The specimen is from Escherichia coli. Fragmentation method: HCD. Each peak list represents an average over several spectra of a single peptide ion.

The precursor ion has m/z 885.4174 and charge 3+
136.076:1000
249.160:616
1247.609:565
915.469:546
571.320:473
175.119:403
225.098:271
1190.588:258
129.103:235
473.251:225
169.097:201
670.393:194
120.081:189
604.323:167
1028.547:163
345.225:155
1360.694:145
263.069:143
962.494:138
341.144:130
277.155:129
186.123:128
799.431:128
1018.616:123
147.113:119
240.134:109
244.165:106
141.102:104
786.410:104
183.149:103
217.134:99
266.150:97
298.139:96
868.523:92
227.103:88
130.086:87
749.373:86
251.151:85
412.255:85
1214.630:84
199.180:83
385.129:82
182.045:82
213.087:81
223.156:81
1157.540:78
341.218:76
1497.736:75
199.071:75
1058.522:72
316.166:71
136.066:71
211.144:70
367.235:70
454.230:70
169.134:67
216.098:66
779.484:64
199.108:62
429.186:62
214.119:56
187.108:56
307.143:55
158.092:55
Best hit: YLDM(+15.99)AQQYQHLGPMYEVPEGLR (99%)
Mods: oxidation on M4
Formula: C118H176N30O36S2
Bond coverage: 12 of 21
Peak identities: {"175.12": "y1 +R", "345.23": "y3 +GL", "571.32": "y5 +PE", "670.39": "y6 +V", "799.43": "y7 +E", "962.49": "y8 +Y", "1190.59": "y10 +PM", "1247.61": "y11 +G", "1360.69": "y12 +L", "749.37": "y13(2+) +H", "1058.52": "y18(2+)", "277.16": "b2 +YL", "158.09": "y1-NH3", "249.16": "a2", "199.11": "int. PE-CO", "223.16": "int. HL-CO", "227.10": "int. PE", "251.15": "int. HL", "263.07": "int. DM(+15.99)", "429.19": "int. YQH", "136.08": "immonium Y"}